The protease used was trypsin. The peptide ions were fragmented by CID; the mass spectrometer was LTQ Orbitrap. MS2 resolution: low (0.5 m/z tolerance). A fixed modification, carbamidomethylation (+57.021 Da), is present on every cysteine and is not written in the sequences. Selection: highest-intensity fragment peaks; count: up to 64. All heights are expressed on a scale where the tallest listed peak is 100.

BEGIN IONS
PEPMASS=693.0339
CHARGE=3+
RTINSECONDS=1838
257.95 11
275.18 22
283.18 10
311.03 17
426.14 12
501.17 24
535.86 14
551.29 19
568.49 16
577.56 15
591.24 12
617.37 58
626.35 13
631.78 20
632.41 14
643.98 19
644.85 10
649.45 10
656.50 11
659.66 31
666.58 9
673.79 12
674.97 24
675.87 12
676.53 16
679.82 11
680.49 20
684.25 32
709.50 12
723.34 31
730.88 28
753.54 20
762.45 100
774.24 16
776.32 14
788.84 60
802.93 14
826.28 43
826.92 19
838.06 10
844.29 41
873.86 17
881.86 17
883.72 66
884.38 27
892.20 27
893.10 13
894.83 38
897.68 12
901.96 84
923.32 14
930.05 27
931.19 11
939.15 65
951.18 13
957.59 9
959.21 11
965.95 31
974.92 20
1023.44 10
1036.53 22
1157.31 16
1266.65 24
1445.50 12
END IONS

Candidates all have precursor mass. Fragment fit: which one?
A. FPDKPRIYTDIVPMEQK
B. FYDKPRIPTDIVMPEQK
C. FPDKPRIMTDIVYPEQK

Candidate B: FYDKPRIPTDIVMPEQK.

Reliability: 98%
Marked peaks: {"257.95": "y2-NH3", "275.18": "y2", "283.18": "a2", "311.03": "b2", "426.14": "b3", "501.17": "y4", "617.37": "b10++", "632.41": "y5", "673.79": "b11++", "723.34": "b12++", "762.45": "y13++", "788.84": "b13++", "826.28": "y14++", "844.29": "y7", "883.72": "y15++", "901.96": "b15++", "959.21": "y8", "965.95": "b16++ or y16++", "1157.31": "y10", "1445.50": "b12"}